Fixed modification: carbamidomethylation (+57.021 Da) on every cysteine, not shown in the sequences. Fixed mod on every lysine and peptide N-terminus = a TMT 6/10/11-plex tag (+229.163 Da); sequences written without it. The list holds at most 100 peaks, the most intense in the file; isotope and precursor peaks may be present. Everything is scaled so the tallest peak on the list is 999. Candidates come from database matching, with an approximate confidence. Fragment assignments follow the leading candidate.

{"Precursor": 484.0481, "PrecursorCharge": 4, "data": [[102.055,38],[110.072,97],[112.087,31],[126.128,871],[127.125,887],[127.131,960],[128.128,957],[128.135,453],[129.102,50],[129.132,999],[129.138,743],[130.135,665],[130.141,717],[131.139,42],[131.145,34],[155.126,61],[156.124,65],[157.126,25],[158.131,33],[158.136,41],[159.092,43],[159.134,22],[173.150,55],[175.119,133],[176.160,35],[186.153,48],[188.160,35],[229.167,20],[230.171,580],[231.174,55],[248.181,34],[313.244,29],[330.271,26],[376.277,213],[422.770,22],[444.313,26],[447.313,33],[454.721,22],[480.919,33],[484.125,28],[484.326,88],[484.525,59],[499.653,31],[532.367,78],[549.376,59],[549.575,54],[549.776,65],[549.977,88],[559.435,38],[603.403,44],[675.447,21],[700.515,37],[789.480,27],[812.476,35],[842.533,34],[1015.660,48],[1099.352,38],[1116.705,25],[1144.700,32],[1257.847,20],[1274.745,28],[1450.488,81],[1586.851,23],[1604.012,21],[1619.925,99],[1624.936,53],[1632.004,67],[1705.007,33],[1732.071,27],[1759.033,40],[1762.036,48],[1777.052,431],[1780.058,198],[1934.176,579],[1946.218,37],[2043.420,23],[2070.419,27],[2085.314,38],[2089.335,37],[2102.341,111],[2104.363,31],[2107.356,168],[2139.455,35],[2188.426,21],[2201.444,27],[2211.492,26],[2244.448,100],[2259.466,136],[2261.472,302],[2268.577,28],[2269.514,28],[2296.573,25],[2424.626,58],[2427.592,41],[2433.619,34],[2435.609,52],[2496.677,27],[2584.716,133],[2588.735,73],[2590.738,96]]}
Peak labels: y1 +R at 175.119 | y4 +EKQ at 789.480 | b2 +LK at 700.515 | b5 +VSE at 1015.660 | b6 +E at 1144.700 | a6 at 1116.705 | E immonium at 102.055 | R-NH3 immonium at 112.087 | tag ion at 230.171 | tag reporter at 126.128 | tag reporter at 127.125 | tag reporter at 127.131 | tag reporter at 128.128 | tag reporter at 128.135 | tag reporter at 129.132 | tag reporter at 129.138 | tag reporter at 130.135 | tag reporter at 130.141 | tag reporter at 131.139 | tag reporter at 131.145 | tag ion M+1 at 231.174
Peptide: LKVSEEEKQR
Posterior probability: 0.90
Chemical formula: C76[13C]12H152N19[15N]3O25
Bonds covered: 4 of 9
Protein match: Coiled-coil domain-containing protein 91 (CCDC91, Q7Z6B0)
Residues: 145-154
Species: Homo sapiens

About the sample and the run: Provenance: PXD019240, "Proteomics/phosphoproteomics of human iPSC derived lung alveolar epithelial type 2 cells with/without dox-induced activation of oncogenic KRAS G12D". The material is from Homo sapiens. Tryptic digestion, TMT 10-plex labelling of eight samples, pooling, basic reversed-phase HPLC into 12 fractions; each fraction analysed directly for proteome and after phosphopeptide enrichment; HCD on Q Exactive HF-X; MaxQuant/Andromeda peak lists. Experimental condition: strain: iPSC line with NKX2-1 GFP and SFTPC tdTomato reporters; material: iPSC-derived alveolar epithelial type 2 cells; genotype: doxycycline-inducible KRAS G12D in AAVS1; extract: whole proteome; tmt mix: doxycycline vs vehicle. Enzyme used for proteolysis: trypsin. Data acquired on Q Exactive HF-X. Where isotope peaks gave a fragment's charge, it was converted to its singly charged m/z.